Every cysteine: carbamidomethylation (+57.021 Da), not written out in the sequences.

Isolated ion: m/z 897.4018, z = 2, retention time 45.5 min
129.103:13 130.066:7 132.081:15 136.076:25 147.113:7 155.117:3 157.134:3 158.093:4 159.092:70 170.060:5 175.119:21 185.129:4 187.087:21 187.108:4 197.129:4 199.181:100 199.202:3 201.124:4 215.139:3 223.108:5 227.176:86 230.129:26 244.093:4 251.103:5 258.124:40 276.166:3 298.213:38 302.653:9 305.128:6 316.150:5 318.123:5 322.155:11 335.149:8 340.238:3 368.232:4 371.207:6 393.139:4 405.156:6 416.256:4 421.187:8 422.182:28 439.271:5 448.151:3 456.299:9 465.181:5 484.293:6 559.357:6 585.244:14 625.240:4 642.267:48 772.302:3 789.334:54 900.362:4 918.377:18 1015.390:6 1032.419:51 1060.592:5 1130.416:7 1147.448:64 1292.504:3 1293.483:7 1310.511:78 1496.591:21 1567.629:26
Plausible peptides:
1. LIAWYDNEFGYSCR [secure]
Mods: only the fixed ones | Elemental formula: C82H112N20O24S | Theoretical neutral mass: 1792.7879 Da | Share of listed intensity explained: 86% | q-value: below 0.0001 | Observed mass: 1792.789 Da | Residues whose order the peaks leave open: none
Ions assigned:
mz,ion
136.08,Y immonium
157.13,int(IA-CO)
158.09,y1-NH3
159.09,W immonium
175.12,y1
185.13,int(IA)
199.18,a2
223.11,int(YS-CO)
227.18,b2
230.13,int(AW-CO)
244.09,int(NE)
251.10,int(YS)
258.12,int(AW)
298.21,b3
318.12,y2-NH3
335.15,y2
371.21,int(IAW)
393.14,int(YDN)
405.16,y3-NH3
421.19,int(AWY)
422.18,y3
456.30,a4
465.18,int(WYD)
484.29,b4
585.24,y4
625.24,y5-NH3
642.27,y5
772.30,y6-NH3
789.33,y6
900.36,y7-H2O
918.38,y7
1015.39,y8-NH3
1032.42,y8
1130.42,y9-NH3
1147.45,y9
1292.50,y10-H2O
1293.48,y10-NH3
1310.51,y10
1496.59,y11
1567.63,y12

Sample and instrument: The origin of the sample is Echinococcus multilocularis. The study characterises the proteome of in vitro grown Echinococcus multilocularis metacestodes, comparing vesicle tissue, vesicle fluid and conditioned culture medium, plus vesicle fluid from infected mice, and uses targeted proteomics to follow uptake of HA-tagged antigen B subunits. Recorded for this sample: material: metacestode vesicle tissue; method: nanoLC C18, Q Exactive, data-dependent label-free. The proteins had been digested by trypsin. Fragment ions were generated by HCD.